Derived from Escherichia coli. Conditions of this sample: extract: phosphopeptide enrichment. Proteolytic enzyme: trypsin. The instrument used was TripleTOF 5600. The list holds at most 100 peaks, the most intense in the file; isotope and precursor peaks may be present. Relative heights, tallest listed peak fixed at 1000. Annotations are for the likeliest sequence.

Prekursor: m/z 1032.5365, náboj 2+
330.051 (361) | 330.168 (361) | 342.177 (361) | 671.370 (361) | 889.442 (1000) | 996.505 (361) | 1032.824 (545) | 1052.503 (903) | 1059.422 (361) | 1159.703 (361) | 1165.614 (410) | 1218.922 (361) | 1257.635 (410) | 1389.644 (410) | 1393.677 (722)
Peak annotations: 330.17 is b3, 342.18 is internal INN, 671.37 is b6, 889.44 is y8, 1052.50 is y9, 1393.68 is y12
Possible peptides: {"SELLDINNLYQAASDEIR": "tentative"}